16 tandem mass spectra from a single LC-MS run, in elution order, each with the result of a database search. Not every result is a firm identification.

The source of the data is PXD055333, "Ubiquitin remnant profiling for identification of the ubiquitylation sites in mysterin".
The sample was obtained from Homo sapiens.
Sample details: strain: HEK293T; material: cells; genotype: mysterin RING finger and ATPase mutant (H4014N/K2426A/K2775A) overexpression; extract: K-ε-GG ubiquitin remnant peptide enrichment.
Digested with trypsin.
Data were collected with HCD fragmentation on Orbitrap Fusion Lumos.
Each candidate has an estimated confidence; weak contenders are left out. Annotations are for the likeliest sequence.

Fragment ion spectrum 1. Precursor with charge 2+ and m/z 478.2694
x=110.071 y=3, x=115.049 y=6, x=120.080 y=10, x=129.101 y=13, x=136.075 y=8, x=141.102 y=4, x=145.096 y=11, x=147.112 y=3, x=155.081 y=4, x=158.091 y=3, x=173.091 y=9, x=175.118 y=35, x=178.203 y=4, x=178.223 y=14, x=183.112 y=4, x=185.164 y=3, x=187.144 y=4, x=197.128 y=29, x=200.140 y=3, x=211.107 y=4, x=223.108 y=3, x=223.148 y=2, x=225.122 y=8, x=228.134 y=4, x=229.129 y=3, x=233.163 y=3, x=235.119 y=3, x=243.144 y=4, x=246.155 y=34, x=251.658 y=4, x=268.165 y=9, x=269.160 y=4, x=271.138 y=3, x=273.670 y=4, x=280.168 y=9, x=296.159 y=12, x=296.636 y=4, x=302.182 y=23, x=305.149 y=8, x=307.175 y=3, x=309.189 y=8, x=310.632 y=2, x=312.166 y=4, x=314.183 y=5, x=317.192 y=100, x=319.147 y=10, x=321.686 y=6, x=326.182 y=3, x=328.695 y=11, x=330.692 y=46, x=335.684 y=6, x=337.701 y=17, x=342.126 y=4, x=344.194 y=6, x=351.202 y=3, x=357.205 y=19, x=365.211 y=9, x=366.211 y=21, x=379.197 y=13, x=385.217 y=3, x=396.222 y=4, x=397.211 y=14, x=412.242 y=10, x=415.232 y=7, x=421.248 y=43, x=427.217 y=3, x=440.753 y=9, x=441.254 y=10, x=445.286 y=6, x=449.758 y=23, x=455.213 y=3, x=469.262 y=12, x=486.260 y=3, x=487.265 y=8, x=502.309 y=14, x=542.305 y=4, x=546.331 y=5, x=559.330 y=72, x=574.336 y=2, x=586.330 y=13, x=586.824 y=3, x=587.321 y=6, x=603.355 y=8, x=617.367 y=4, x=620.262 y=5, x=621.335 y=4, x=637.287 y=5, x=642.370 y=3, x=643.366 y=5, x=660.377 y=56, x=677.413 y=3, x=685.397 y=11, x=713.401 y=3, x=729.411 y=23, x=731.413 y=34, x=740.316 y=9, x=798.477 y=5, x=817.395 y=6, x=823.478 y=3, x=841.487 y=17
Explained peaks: 145.096 int(AT-28), 155.081 int(AT-18), 158.091 y1-17, 173.091 int(AT), 175.118 y1, 197.128 a2, 225.122 b2, 229.129 y2-17, 246.155 y2, 268.165 a3, 280.168 y4^2, 296.159 b3, 314.183 int(K(+114.04)A), 317.192 y3, 321.686 y5-18^2, 326.182 int(TK(+114.04)-18), 330.692 y5^2, 344.194 int(TK(+114.04)), 357.205 y6-18^2, 366.211 y6^2, 379.197 b4-18, 385.217 int(K(+114.04)AA), 397.211 b4, 415.232 int(ATK(+114.04)), 469.262 prec-18^2, 542.305 y4-17, 559.330 y4, 621.335 b5-18, 642.370 y5-18, 660.377 y5, 713.401 y6-18, 731.413 y6
Best candidate: (-17.03)-QLATK(+114.04)AAR
Conf.: 99%
Modifications: cyclisation to pyroglutamate on the N-terminus and a diglycine remnant of ubiquitin on K5
Calculated monoisotopic mass: 954.5247 Da
Likely co-fragmented peptide: KNC(+57.02)PHIVVGTPGR, 3+, precursor 478.93. Ions: 243.144 b2, 586.330 y6, 637.287 b5, 685.397 y7, 798.477 y8

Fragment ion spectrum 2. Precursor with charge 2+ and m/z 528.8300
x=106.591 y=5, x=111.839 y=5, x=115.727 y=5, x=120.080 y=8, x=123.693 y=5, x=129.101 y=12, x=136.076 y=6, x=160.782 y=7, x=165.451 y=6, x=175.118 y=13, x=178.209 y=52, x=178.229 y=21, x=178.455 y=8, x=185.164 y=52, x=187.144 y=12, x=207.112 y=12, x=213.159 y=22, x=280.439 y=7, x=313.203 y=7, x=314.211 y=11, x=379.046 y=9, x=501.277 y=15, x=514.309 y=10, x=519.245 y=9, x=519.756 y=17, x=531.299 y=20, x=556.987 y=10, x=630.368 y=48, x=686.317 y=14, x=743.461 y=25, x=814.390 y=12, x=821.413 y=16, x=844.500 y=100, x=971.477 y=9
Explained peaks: 175.118 y1, 185.164 a2, 213.159 b2, 314.211 b3, 531.299 y3, 630.368 y4, 743.461 y5, 844.500 y6
Best candidate: VITLVK(+114.04)NR
Conf.: 99%
Modifications: a diglycine remnant of ubiquitin on K6
Calculated monoisotopic mass: 1055.6451 Da
Protein's organism: Homo sapiens

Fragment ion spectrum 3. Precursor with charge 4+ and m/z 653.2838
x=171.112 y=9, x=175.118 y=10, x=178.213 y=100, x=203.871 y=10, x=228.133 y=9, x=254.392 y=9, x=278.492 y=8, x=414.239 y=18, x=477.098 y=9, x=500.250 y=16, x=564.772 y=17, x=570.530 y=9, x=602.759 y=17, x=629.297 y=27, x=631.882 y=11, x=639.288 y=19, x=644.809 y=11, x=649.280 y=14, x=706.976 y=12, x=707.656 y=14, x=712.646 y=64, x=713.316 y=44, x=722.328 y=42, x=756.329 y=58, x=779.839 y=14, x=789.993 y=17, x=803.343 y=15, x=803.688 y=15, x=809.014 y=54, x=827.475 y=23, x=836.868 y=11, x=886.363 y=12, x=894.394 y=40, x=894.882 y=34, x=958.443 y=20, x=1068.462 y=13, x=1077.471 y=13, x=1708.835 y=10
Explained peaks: 175.118 y1, 500.250 y10^2, 564.772 y11^2, 629.297 y12^2, 639.288 y18^3, 712.646 y20^3, 713.316 y14-18^2, 722.328 y14^2, 756.329 y21^3, 779.839 y15^2, 789.993 y22^3, 809.014 y23^3, 836.868 y16^2, 1068.462 y20^2
Best candidate: GGAGTMGYKDNDGEEEEREGGAAGPR
Conf.: 90%
Modifications: none
Calculated monoisotopic mass: 2609.1048 Da
Protein's organism: Homo sapiens

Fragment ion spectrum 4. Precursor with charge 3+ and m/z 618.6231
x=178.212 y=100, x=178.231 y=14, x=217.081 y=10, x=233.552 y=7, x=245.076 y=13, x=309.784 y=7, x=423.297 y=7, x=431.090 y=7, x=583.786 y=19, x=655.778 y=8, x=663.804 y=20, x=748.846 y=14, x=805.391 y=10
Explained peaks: 217.081 a2, 245.076 b2, 583.786 y8^2, 663.804 y9^2, 748.846 y11^2, 805.391 y12^2
Best candidate: DELGIC(+57.02)PC(+57.02)K(+114.04)HAFHR
Conf.: 90%
Modifications: carbamidomethylation on C6, carbamidomethylation on C8 and a diglycine remnant of ubiquitin on K9
Calculated monoisotopic mass: 1852.8461 Da
Protein's organism: Homo sapiens

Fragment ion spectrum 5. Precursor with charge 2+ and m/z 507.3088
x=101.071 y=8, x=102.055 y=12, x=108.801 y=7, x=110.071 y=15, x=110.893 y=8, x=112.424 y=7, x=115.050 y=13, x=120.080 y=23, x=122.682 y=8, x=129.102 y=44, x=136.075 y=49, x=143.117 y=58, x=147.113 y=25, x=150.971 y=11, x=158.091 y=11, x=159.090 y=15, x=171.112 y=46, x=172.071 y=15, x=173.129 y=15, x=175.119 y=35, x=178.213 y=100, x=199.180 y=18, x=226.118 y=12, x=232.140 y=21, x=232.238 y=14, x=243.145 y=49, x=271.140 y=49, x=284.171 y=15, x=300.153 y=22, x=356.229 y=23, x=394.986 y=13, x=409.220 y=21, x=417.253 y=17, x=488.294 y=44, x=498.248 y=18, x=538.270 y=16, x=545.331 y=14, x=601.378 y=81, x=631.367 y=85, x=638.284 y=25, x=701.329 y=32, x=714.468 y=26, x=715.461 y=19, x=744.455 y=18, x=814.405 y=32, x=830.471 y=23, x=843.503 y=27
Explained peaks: 102.055 imm E, 143.117 a2, 158.091 y1-17, 171.112 b2, 175.119 y1, 300.153 b3, 417.253 y2, 488.294 y3, 601.378 y4, 714.468 y5, 843.503 y6
Best candidate: GLEILAK(+114.04)R
Conf.: 99%
Modifications: a diglycine remnant of ubiquitin on K7
Calculated monoisotopic mass: 1012.6029 Da
Protein's organism: Homo sapiens

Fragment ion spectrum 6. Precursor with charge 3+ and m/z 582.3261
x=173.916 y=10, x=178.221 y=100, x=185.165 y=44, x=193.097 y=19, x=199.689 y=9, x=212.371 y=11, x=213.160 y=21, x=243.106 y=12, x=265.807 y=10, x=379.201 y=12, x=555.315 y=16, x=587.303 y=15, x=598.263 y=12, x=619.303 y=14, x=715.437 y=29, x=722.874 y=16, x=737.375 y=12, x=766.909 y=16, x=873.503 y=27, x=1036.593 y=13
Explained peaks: 185.165 a2, 213.160 b2, 715.437 y7, 722.874 y13-17^2, 766.909 y14^2, 873.503 y9
Best candidate: VLAQMSK(+114.04)ASPSSLLAK
Conf.: 60%

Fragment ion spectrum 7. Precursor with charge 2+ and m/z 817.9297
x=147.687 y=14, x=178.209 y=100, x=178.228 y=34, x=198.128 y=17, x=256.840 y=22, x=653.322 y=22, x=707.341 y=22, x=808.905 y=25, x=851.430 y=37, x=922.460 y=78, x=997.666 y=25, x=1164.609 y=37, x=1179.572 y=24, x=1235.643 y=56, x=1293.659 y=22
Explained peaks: 851.430 y7, 922.460 y8, 1164.609 y9, 1235.643 y10
Best candidate: VASAAAK(+114.04)AALEEFSR
Conf.: 90%
Modifications: a diglycine remnant of ubiquitin on K7
Calculated monoisotopic mass: 1633.8424 Da
Protein's organism: Homo sapiens

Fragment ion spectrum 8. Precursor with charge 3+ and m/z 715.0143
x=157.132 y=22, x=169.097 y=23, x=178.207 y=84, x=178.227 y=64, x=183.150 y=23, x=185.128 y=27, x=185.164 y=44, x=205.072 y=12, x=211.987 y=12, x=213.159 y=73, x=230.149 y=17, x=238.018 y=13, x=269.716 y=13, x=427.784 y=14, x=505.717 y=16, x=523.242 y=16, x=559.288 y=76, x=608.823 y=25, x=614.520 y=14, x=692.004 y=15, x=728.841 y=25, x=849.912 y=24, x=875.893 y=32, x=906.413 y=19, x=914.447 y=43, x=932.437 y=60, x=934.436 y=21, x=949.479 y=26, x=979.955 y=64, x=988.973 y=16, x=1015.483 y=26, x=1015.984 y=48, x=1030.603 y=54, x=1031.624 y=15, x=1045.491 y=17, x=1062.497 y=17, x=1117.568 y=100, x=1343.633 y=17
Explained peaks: 157.132 a2, 185.128 b2, 523.242 y8-17^2, 728.841 y12^2, 849.912 y13^2, 914.447 y14^2, 934.436 y7, 979.955 y15^2, 1015.483 y16^2, 1015.984 y16^2 13C, 1062.497 y8
Best candidate: IAMEK(+114.04)LSGHQFENYSFK
Conf.: 90%
Modifications: a diglycine remnant of ubiquitin on K5
Calculated monoisotopic mass: 2142.0204 Da
Protein's organism: Homo sapiens

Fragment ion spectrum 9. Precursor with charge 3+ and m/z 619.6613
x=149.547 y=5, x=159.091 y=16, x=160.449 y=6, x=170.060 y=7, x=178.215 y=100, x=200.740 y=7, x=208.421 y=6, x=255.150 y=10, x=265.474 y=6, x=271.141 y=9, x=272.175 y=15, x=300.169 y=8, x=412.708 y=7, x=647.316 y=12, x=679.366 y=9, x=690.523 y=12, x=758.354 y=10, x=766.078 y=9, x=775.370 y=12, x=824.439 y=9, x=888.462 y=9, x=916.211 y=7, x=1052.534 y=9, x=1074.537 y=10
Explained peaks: 159.091 imm W, 272.175 a2, 300.169 b2, 647.316 y6, 758.354 y7-17, 775.370 y7, 888.462 y8, 1074.537 y10
Best candidate: WLLK(+114.04)QGELQQMSGPK
Conf.: 90%
Modifications: a diglycine remnant of ubiquitin on K4
Calculated monoisotopic mass: 1855.9615 Da
Protein's organism: Homo sapiens

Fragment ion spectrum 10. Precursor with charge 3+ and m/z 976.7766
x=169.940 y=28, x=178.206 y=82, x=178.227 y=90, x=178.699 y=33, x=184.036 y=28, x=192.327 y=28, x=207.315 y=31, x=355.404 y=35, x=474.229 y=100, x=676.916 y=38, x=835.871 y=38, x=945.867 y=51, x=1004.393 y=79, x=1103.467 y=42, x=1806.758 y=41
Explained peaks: 474.229 y4, 945.867 y17^2, 1004.393 y9, 1103.467 y10
Best candidate: IEEK(+114.04)LTPLPEDNSMNVDQDGDPSDR
Conf.: 60%

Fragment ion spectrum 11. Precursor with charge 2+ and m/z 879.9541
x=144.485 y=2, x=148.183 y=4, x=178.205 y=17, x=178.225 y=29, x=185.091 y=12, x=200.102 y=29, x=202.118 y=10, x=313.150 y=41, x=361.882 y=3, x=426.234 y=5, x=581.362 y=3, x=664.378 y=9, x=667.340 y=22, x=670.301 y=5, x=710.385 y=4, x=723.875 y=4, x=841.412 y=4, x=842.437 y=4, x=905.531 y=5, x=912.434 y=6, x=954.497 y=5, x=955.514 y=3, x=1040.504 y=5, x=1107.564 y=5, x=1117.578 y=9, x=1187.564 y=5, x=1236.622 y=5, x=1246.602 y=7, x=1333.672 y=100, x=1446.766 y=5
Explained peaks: 185.091 b2, 200.102 int(AQ), 313.150 b3, 426.234 b4, 664.378 y4, 667.340 y10^2, 670.301 int(PESDQI), 723.875 y11^2, 905.531 y6, 1107.564 y8, 1236.622 y9, 1333.672 y10, 1446.766 y11
Best candidate: (+42.01)-AAQIPESDQIK(+114.04)QFK
Conf.: 90%
Not ruled out: (+42.01)-AAQIPESDQIKQFK(+114.04) 10%
The doubt is over which residue is modified.
Modifications: acetylation on the N-terminus and a diglycine remnant of ubiquitin on K11
Calculated monoisotopic mass: 1757.8948 Da
Protein's organism: Homo sapiens

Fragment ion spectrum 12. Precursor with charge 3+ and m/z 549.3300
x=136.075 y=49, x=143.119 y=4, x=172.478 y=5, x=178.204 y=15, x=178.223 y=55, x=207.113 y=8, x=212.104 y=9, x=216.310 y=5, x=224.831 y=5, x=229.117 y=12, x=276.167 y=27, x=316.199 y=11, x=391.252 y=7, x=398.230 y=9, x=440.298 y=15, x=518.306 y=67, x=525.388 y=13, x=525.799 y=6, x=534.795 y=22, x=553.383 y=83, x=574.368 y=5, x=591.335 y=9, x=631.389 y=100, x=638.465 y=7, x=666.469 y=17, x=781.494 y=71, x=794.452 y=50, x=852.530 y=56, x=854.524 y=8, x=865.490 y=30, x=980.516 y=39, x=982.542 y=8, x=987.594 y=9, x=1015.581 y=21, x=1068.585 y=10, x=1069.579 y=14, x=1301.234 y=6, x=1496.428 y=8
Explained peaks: 136.075 imm Y, 229.117 int(LD), 276.167 y2, 316.199 y4^2, 391.252 b7^2, 440.298 b4, 518.306 y3, 525.388 a5, 553.383 b5, 631.389 y4, 666.469 b6, 781.494 b7, 794.452 y5, 852.530 b8, 865.490 y6, 980.516 y7
Best candidate: RILGLLDAYLK(+114.04)TR
Conf.: 99%
Modifications: a diglycine remnant of ubiquitin on K11
Calculated monoisotopic mass: 1644.9675 Da
Protein's organism: Homo sapiens

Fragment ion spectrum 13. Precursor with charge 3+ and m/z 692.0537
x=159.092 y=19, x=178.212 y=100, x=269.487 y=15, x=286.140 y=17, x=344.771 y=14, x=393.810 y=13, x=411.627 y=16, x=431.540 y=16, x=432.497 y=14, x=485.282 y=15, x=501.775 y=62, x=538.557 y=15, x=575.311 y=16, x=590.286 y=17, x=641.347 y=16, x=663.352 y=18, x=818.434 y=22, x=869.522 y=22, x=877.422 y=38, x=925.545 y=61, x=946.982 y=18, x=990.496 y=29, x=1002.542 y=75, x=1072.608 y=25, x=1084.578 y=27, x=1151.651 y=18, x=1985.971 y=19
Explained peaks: 501.775 y8^2, 575.311 y9^2, 663.352 y6, 925.545 b9, 1002.542 y8, 1072.608 b10, 1151.651 b11-18
Best candidate: TRIEGLLAAFPK(+114.04)LMNTGK
Conf.: 55%

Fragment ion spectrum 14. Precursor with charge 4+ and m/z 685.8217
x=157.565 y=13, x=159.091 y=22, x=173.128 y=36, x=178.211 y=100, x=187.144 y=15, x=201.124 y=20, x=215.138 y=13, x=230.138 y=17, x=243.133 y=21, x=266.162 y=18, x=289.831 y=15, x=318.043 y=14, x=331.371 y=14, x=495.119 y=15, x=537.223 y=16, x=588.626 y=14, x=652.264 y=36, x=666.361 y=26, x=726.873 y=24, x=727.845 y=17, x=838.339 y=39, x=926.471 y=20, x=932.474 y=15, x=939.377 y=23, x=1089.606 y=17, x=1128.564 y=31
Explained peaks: 159.091 imm W, 266.162 b2, 537.223 y4, 652.264 y5, 727.845 b12^2, 838.339 y6, 939.377 y7
Best candidate: HKPFVSHFM(+15.99)PVMFSLTWDMAC(+57.02)R
Conf.: 45%
Not ruled out: HKPFVSHFMPVM(+15.99)FSLTWDMAC(+57.02)R 45%
The doubt is over which residue is modified.
Protein's organism: Homo sapiens

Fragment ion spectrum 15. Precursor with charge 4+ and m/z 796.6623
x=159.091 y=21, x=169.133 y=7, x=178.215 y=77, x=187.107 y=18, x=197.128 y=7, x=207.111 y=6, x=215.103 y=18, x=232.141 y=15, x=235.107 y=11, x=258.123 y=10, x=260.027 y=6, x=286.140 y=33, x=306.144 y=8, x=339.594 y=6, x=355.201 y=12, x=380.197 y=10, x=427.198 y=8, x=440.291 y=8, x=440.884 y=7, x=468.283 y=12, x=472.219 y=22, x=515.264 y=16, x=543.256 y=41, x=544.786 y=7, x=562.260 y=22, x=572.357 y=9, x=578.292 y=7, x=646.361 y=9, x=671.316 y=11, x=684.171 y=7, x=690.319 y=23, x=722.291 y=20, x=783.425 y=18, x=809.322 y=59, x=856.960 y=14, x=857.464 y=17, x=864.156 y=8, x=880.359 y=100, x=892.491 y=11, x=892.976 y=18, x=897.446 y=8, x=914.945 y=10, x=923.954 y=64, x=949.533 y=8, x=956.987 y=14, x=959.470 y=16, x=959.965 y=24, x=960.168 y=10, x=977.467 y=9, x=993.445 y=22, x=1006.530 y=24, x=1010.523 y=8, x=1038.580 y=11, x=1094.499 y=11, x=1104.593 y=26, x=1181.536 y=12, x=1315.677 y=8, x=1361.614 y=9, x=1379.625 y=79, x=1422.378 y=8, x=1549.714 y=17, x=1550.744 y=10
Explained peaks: 207.111 a2, 235.107 b2, 306.144 b3, 572.357 y5, 783.425 y13^2, 856.960 y14^2, 857.464 y22^3, 892.491 y15^2, 956.987 y16^2, 960.168 y26^3, 1006.530 y17^2, 1104.593 y19^2
Best candidate: AYAPGGPAYQPVVEAFGTDILHK(+114.04)DGIINR
Conf.: 90%
Modifications: a diglycine remnant of ubiquitin on K23
Calculated monoisotopic mass: 3182.6149 Da
Protein's organism: Homo sapiens
Likely co-fragmented peptide: DVAWAPSIGLPTSTIASC(+57.02)SQDGR, 3+, precursor 797.05. Ions: 215.103 b2, 232.141 y2, 286.140 b3, 472.219 b4, 543.256 b5, 562.260 y5, 722.291 y6, 809.322 y7, 880.359 y8, 897.446 b9, 993.445 y9, 1379.625 y13

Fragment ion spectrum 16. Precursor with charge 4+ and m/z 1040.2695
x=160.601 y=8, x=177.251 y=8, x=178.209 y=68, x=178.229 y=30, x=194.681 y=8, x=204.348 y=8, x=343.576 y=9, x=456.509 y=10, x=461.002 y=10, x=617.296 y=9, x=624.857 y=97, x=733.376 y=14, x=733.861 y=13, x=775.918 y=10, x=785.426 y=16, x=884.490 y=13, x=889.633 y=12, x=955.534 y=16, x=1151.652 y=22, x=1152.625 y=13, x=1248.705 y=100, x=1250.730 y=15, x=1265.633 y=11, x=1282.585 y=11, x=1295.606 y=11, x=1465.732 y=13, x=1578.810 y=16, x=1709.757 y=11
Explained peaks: 624.857 y11^2, 733.376 b13^2, 785.426 y6, 884.490 y7, 955.534 y8, 1151.652 y10, 1248.705 y11, 1465.732 b13, 1578.810 b14
Best candidate: LAEPQLREENDLGLFGYWQTEEYQPPVAVDGK(+114.04)VPR
Conf.: 60%